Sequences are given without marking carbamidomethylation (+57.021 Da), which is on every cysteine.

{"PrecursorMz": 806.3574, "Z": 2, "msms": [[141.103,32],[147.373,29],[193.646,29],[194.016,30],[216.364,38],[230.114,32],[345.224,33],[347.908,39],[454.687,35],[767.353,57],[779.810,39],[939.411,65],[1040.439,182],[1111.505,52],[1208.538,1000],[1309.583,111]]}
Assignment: SSQTPATGDEGFQMR (confidence 90%)
PTMs: none; Monoisotopic mass: 1610.6995 Da; Matched intensity: 83%; Protein match: GATOR complex protein DEPDC5 isoform X1 (LOC113504386, A0A7E5WNV1); Taxon: Trichoplusia ni; Observed mass: 1610.700 Da; Residues whose order the peaks leave open: S1-Q3, G8-D9, E10-R15
Identified fragments:
230.114	internal QT
767.353	y6+
939.411	y8+
1040.439	y9+
1111.505	y10+
1208.538	y11+
1309.583	y12+

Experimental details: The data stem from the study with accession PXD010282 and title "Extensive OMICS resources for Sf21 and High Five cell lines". Organisms in this study: Spodoptera frugiperda and Trichoplusia ni. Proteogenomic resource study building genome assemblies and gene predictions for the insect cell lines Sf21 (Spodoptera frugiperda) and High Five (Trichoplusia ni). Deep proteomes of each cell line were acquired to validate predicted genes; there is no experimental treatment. Experimental condition: strain: High Five; material: cells; extract: tryptic peptides, high pH reversed-phase prefractionated; method: MaxQuant Andromeda peak list, HCD FTMS. Digestion was done with trypsin. Multiply charged fragments may be listed at their singly charged m/z, since the data were charge-deconvoluted.